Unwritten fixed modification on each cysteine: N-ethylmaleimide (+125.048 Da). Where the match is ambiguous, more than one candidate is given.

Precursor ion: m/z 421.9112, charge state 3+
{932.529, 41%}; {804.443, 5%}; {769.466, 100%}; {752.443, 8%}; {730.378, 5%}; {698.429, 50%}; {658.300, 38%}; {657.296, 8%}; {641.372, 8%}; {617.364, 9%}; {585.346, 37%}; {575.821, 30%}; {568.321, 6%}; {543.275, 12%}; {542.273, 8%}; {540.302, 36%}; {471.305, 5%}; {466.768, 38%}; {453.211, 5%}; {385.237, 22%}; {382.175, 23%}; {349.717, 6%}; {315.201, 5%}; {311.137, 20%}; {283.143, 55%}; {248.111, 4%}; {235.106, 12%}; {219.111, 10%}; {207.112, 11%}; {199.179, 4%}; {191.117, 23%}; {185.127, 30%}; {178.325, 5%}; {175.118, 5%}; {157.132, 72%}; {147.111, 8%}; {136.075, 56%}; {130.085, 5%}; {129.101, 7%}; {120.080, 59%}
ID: LAFYAINRPAK (high, 99%)
PTMs: none
Molecular formula: C60H94N16O14
Precursor mass error: -1.4 ppm
Explained intensity: 88%
Backbone bonds with an ion: 9 of 10
Measured neutral mass: 1262.712 Da
Matched peaks: 120.080 F immonium; 129.101 y(1)-H2O; 130.085 y(1)-NH3; 136.075 Y immonium; 147.111 y(1); 157.132 a(2); 185.127 b(2); 191.117 internal AF-CO; 207.112 internal YA-CO; 219.111 internal AF; 235.106 internal YA; 283.143 internal FY-CO; 311.137 internal FY; 315.201 y(3); 349.717 y(6)^2+; 382.175 internal AFY; 385.237 y(7)^2+; 453.211 internal AFYA; 466.768 y(8)^2+; 471.305 y(4); 540.302 y(9)^2+; 568.321 y(5)-NH3; 575.821 y(10)^2+; 585.346 y(5); 698.429 y(6); 752.443 y(7)-NH3; 769.466 y(7); 932.529 y(8)

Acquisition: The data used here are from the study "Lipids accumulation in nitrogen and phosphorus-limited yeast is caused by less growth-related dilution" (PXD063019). The study's record names Yarrowia lipolytica and Rhodotorula toruloides. The peptides come from proteins digested with trypsin. Acquired with HCD fragmentation.